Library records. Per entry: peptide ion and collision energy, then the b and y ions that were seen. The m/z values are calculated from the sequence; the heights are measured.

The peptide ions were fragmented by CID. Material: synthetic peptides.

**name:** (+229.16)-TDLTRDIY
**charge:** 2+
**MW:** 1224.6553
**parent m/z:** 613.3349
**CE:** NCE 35
331.218 ... 3 = b1
408.742 ... 11 = b5++
446.245 ... 43 = b2
448.230 ... 2 = y7++
466.256 ... 100 = b6++
522.798 ... 26 = b7++
559.329 ... 8 = b3
566.293 ... 1 = y4
660.377 ... 8 = b4
667.341 ... 2 = y5
780.425 ... 42 = y6
895.452 ... 5 = y7

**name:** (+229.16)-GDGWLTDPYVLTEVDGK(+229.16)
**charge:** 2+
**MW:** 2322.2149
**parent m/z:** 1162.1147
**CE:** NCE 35
376.276 ... 3 = y1
402.219 ... 8 = b2
433.297 ... 15 = y2
626.853 ... 1 = y9++
645.319 ... 8 = b4
647.393 ... 3 = y4
758.403 ... 4 = b5
776.435 ... 2 = y5
859.451 ... 5 = b6
877.483 ... 9 = y6
932.998 ... 2 = y14++
961.509 ... 1 = y15++
974.478 ... 100 = b7
990.567 ... 9 = y7
1019.023 ... 4 = y16++
1071.531 ... 2 = b8
1089.635 ... 6 = y8
1234.594 ... 3 = b9
1252.699 ... 2 = y9
1333.663 ... 7 = b10
1349.751 ... 88 = y10
1446.747 ... 8 = b11
1464.778 ... 11 = y11
1547.794 ... 2 = b12
1565.826 ... 6 = y12
1676.837 ... 1 = b13
1678.910 ... 6 = y13
1775.905 ... 2 = b14
1864.989 ... 2 = y14
1890.932 ... 15 = b15
1922.011 ... 12 = y15
1947.954 ... 1 = b16

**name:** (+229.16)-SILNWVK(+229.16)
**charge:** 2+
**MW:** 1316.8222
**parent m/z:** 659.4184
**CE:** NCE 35
317.202 ... 32 = b1
376.276 ... 100 = y1
430.286 ... 49 = b2
444.779 ... 2 = y5++
475.344 ... 49 = y2
501.321 ... 2 = y6++
543.370 ... 56 = b3
661.423 ... 1 = y3
775.466 ... 56 = y4
843.493 ... 45 = b5
888.550 ... 48 = y5
942.561 ... 55 = b6
1001.635 ... 20 = y6

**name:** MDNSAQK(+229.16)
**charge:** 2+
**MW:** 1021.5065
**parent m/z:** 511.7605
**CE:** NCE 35
247.075 ... 6 = b2
331.705 ... 1 = y4++
361.118 ... 10 = b3
376.276 ... 81 = y1
388.727 ... 21 = y5++
446.240 ... 10 = y6++
448.150 ... 20 = b4
504.334 ... 100 = y2
519.187 ... 9 = b5
575.371 ... 46 = y3
647.245 ... 25 = b6
662.403 ... 20 = y4
776.446 ... 7 = y5
891.473 ... 2 = y6

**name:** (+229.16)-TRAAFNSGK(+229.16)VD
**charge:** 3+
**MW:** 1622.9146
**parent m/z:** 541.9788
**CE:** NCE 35
233.113 ... 2 = y2
244.163 ... 2 = b2++
315.200 ... 3 = b4++
331.218 ... 1 = b1
367.716 ... 2 = y5++
388.734 ... 4 = b5++
424.737 ... 3 = y6++
445.756 ... 22 = b6++
487.319 ... 2 = b2
489.272 ... 16 = b7++
498.272 ... 100 = y7++
517.783 ... 7 = b8++
533.790 ... 3 = y8++
569.309 ... 2 = y9++
590.371 ... 5 = y3
629.393 ... 3 = b4
647.393 ... 21 = y4
696.412 ... 13 = b9++
734.425 ... 100 = y5
745.946 ... 1 = b10++
776.462 ... 3 = b5
848.468 ... 5 = y6
890.505 ... 2 = b6
995.536 ... 2 = y7

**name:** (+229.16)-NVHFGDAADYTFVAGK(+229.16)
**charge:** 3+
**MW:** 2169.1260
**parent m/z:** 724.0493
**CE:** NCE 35
376.276 ... 6 = y1
433.297 ... 47 = y2
450.232 ... 2 = b6++
485.751 ... 4 = b7++
504.334 ... 46 = y3
521.269 ... 4 = b8++
578.783 ... 14 = b9++
580.340 ... 4 = b3
603.403 ... 26 = y4
660.315 ... 14 = b10++
693.859 ... 1 = y11++
710.838 ... 19 = b11++
750.471 ... 12 = y5
784.430 ... 30 = b5
833.907 ... 82 = b13++
851.519 ... 8 = y6
869.425 ... 100 = b14++
897.936 ... 11 = b15++
899.457 ... 3 = b6
970.494 ... 1 = b7
1014.582 ... 2 = y7
1129.609 ... 1 = y8
1156.558 ... 2 = b9